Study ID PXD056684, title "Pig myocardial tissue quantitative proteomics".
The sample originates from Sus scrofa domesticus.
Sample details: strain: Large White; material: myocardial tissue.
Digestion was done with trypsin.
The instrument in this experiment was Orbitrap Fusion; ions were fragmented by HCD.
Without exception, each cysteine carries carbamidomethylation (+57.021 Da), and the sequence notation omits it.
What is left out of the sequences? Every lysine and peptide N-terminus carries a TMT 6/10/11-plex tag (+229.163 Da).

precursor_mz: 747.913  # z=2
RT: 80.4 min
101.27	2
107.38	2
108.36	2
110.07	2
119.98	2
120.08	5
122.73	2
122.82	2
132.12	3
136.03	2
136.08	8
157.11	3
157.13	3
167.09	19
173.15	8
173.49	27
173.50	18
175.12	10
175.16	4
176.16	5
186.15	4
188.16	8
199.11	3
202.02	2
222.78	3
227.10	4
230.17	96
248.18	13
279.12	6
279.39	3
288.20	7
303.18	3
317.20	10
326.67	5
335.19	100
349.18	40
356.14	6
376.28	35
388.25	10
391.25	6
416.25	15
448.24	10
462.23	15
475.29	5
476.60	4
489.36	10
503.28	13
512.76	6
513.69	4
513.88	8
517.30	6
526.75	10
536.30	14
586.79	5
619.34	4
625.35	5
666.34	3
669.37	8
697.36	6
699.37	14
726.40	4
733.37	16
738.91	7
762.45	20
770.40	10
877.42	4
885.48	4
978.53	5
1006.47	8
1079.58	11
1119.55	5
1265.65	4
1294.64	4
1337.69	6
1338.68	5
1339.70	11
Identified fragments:
whole tag	230.17
y1	376.28
a1	388.25
b1	416.25
y2	489.36
b2	517.30
b4	733.37
p-H2O^2	738.91
y5	762.45
y7	978.53
b7	1006.47
y8	1079.58
b8	1119.55
Assignment: WTTDGSEIK - 99%
Elemental formula: C61[13C]8H109N13[15N]2O21; Theoretical neutral mass: 1493.8132 Da; Explained intensity: 31%; Backbone bonds with an ion: 5 of 8; Neutral mass: 1493.811 Da